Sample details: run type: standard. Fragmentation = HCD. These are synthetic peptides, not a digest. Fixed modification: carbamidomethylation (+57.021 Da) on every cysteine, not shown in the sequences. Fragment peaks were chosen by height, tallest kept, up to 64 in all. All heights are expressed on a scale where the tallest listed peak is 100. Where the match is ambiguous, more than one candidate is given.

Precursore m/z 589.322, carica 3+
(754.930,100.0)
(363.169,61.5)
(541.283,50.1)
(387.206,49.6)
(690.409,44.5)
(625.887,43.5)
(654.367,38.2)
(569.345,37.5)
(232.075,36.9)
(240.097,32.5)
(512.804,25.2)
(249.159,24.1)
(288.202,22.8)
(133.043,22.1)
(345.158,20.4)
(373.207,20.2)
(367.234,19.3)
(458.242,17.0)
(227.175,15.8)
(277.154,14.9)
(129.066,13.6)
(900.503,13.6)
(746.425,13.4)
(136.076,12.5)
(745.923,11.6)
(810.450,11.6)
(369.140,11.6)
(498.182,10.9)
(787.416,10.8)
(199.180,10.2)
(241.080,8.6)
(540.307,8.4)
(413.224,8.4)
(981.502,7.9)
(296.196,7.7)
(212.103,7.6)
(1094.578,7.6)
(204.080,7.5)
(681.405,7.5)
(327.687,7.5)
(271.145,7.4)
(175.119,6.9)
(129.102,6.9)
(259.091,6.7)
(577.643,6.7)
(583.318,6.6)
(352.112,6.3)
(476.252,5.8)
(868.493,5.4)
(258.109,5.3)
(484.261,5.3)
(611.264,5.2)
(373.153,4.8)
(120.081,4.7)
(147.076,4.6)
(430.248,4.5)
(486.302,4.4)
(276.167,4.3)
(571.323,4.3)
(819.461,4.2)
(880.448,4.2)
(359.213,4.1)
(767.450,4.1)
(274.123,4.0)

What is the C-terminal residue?
R, arginine.

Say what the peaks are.
- 175.119: y1
- 276.167: y2
- 413.224: y3
- 484.261: y4
- 541.283: y5
- 271.145: y5(2+)
- 654.367: y6
- 327.687: y6(2+)
- 767.450: y7
- 868.493: y8
- 512.804: y9(2+)
- 569.345: y10(2+)
- 625.887: y11(2+)
- 690.409: y12(2+)
- 754.930: y13(2+)
- 258.109: b2
- 681.405: y12-H2O(2+)
- 745.923: y13-H2O(2+)
- 810.450: y14-NH3(2+)
- 240.097: b2-H2O
- 241.080: b2-NH3
- 369.140: b3-H2O
- 498.182: b4-H2O
- 611.264: b5-H2O
- 880.448: b7-H2O
- 981.502: b8-H2O
- 1094.578: b9-H2O
- 787.416: b14-H2O(2+)
- 583.318: precursor-H2O(3+)
- 129.066: internal GA
- 199.180: internal LI-CO
- 227.175: internal LI
- 259.091: internal EE
- 746.425: y13-H2O(2+) M+1

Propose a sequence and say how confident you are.
EQEELIRTLLGAHTR, firm

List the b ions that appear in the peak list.
b2.

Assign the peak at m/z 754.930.
m/z 754.930 = y13(2+); the last 13 residues (EELIRTLLGAHTR), charge 2+.